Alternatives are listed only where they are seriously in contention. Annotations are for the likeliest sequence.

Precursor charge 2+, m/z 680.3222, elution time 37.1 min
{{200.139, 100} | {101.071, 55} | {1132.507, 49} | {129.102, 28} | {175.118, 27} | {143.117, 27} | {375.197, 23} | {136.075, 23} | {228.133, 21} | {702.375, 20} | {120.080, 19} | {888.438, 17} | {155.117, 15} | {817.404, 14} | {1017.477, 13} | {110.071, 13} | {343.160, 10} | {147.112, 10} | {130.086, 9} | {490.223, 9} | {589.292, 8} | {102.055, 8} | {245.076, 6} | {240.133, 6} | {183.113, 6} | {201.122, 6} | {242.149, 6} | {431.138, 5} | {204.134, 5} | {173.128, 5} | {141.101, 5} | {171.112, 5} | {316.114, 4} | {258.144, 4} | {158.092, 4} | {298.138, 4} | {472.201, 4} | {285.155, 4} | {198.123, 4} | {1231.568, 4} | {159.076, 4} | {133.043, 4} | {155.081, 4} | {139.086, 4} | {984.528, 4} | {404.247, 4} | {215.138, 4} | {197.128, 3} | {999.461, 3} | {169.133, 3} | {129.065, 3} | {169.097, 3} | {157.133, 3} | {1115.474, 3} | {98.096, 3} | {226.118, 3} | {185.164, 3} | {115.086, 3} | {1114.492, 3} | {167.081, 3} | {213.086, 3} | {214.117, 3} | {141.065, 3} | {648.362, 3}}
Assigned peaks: 101.071 is a1+; 102.055 is immonium E; 129.065 is b1+; 158.092 is y1-NH3+; 175.118 is y1+; 200.139 is a2+; 228.133 is b2+; 245.076 is int DE; 316.114 is int DEA; 343.160 is b3+; 375.197 is y3+; 431.138 is int DEAD; 472.201 is b4+; 490.223 is y4+; 589.292 is y5+; 702.375 is y6+; 817.404 is y7+; 888.438 is y8+; 999.461 is y9-H2O+; 1017.477 is y9+; 1114.492 is y10-H2O+; 1115.474 is y10-NH3+; 1132.507 is y10+; 1231.568 is y11+
Possible sequences:
1. [+57.0215]-AVDEADLVDAER 0.75

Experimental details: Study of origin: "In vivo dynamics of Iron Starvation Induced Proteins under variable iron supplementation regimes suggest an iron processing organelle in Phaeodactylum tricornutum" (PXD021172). Taxon: Phaeodactylum tricornutum. Conditions of this sample: material: cells. The protease used was trypsin. The measurements were made on Q Exactive Plus.